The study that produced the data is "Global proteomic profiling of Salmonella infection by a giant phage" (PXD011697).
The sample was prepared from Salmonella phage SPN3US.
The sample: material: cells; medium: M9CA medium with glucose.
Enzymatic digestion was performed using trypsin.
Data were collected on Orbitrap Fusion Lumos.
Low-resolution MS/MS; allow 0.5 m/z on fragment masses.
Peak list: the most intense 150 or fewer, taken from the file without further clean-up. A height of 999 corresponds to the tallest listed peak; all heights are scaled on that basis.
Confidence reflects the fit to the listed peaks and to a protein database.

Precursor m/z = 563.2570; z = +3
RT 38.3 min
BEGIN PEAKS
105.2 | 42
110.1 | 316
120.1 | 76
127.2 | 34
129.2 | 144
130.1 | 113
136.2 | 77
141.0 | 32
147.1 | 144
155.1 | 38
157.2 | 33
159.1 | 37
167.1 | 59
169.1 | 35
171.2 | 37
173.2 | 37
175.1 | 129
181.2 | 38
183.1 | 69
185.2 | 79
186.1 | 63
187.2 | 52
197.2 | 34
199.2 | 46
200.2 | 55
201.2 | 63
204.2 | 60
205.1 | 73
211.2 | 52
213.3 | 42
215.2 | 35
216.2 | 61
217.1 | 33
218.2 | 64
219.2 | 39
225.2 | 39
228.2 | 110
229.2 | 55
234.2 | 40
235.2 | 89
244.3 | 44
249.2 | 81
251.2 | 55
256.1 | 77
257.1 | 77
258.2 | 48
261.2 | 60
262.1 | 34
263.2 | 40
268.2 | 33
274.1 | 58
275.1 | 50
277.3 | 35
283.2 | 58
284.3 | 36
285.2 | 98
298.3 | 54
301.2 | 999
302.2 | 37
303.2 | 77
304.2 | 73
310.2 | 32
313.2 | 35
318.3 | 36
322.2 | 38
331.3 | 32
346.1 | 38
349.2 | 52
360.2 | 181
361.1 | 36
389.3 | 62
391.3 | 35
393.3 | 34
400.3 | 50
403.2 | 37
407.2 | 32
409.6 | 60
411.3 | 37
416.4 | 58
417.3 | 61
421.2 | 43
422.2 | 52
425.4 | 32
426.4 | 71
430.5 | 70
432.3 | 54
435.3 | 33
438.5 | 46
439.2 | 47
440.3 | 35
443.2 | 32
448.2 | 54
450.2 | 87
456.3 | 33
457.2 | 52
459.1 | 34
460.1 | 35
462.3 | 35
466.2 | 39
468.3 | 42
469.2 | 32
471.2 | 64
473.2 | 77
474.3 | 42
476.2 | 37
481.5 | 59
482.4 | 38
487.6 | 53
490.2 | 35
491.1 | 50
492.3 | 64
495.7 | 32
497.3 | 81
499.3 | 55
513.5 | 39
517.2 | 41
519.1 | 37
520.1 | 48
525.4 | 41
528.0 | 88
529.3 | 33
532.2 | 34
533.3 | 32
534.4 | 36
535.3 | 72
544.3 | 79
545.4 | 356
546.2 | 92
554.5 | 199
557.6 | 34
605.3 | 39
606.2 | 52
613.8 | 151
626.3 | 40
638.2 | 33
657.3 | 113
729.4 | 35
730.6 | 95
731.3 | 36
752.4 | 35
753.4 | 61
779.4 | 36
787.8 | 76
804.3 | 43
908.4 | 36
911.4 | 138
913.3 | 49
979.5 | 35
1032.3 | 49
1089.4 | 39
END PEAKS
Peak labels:
175.1	y1 +R
303.2	y2 +Q
360.2	y3 +G
497.3	y4 +H
249.2	y4²⁺
626.3	y5 +E
545.4	y9²⁺
613.8	y10²⁺ +H
657.3	y11²⁺ +S
730.6	y12²⁺ +F
228.2	b2 +LN
462.3	b4 +FS
285.2	y2-H2O
110.1	H immonium
120.1	F immonium
136.2	Y immonium
361.1	y3 M+1
Top candidate: LNFSHGD[Carbamidomethyl]YAEHGQR (uncertain, 55%); alternatively LNFSH[Carbamidomethyl]GDYAEHGQR (outside chance, 30%)